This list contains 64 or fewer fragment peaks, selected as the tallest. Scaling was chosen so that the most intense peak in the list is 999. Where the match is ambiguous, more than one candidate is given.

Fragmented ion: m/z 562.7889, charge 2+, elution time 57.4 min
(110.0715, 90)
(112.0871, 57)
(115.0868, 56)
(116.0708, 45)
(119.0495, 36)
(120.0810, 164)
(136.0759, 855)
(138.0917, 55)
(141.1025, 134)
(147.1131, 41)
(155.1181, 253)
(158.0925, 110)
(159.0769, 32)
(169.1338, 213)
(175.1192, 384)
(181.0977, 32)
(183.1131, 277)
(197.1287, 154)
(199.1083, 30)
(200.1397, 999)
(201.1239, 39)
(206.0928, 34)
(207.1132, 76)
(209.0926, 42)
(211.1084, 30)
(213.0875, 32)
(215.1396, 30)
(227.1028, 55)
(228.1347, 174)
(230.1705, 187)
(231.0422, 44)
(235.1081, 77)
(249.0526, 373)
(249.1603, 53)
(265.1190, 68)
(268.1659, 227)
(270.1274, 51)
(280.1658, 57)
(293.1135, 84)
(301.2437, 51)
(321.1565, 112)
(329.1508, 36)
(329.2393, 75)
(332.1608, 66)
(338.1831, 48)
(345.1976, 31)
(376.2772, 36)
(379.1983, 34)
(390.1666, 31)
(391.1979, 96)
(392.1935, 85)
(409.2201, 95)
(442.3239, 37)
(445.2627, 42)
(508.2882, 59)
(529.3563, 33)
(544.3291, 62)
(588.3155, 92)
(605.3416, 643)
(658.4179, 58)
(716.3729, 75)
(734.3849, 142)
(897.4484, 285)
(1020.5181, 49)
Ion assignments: 175.1192 -> y1, 338.1831 -> y2, 409.2201 -> y3, 508.2882 -> y4, 605.3416 -> y5, 734.3849 -> y6, 897.4484 -> y7, 228.1347 -> b2, 391.1979 -> b3, 158.0925 -> y1-NH3, 321.1565 -> y2-NH3, 392.1935 -> y3-NH3, 588.3155 -> y5-NH3, 211.1084 -> b2-NH3, 200.1397 -> a2, 169.1338 -> int. PV-CO, 197.1287 -> int. PV, 199.1083 -> int. EP-CO, 207.1132 -> int. AY-CO, 209.0926 -> int. EP-H2O, 227.1028 -> int. EP, 235.1081 -> int. AY, 265.1190 -> int. YE-CO, 268.1659 -> int. PVA, 293.1135 -> int. YE, 390.1666 -> int. YEP, 112.0871 -> R-NH3 immonium, 136.0759 -> Y immonium
Sequence: NLYEPVAYR (firm, 99%)
PTMs: none
Backbone bonds with an ion: 7 of 8
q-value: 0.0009
Precursor neutral mass: 1123.563 Da

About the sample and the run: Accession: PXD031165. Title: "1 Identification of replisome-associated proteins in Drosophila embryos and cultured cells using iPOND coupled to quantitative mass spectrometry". This one is from Drosophila melanogaster. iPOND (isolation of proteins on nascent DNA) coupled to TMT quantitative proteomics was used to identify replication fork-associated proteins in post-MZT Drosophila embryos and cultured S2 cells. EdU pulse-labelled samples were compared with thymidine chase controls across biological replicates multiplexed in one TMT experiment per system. Sample conditions: extract: iPOND streptavidin pull-down of EdU-labelled nascent chromatin; multiplexed conditions: EdU pulse and thymidine chase replicates. Enzyme used for proteolysis: trypsin. The data were collected using HCD fragmentation.